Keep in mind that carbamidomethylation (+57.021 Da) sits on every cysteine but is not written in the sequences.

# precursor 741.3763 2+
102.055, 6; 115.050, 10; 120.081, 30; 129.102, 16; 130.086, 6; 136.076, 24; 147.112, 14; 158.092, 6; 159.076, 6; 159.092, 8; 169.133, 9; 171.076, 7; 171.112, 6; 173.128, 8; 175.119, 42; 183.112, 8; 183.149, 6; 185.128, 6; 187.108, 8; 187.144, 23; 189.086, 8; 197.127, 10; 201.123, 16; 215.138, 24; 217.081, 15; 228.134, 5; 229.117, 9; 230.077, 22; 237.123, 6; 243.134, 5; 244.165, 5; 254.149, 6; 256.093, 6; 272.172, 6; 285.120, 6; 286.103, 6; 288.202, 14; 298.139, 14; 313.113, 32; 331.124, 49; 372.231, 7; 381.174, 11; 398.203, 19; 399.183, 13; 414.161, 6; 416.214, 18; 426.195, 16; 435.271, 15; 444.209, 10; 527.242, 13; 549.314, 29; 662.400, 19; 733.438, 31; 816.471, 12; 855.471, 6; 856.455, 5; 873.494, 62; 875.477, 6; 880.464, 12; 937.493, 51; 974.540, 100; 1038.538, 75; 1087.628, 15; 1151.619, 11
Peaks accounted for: 974.540 (y9-CH4SO), 1038.538 (y9), 873.494 (y8-CH4SO), 937.493 (y8), 331.124 (b4), 175.119 (y1), 313.113 (b4-H2O), 733.438 (y6), 120.081 (imm. F), 549.314 (y4), 215.138 (TL internal), 187.144 (TL-CO internal), 230.077 (b3), 662.400 (y5), 416.214 (a5), 426.195 (b5-H2O), 1087.628 (y10-CH4SO), 217.081 (N[Deamidated]T internal), 435.271 (y3), 288.202 (y2), 527.242 (b6-H2O), 816.471 (y7-CH4SO), 880.464 (y7), 1151.619 (y10), 444.209 (b5), 115.050 (b2), 197.127 (TL-H2O internal), 189.086 (N[Deamidated]T-CO internal), 185.128 (AL internal), 159.076 (TG internal), 158.092 (y1-NH3), 228.134 (LN internal)
Best hit: GGN[Deamidated]TLTGM[Oxidation]ALNFIR (very high)
Chemical formula: C63H104N18O21S
Theoretical neutral mass: 1480.7344 Da
Mass error: +2.5 ppm
Share of listed intensity explained: 73%
Source protein: Collagen alpha-1(XII) chain (COL12A1, Q99715)
Location: 1273-1286

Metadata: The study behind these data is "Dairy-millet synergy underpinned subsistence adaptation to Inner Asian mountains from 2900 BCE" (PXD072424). The biological material was derived from Homo sapiens. Sample conditions: material: dental calculus; extract: EDTA demineralization, FASP tryptic digest. The enzyme used for digestion was trypsin. Mass spectrometer used: Q Exactive HF.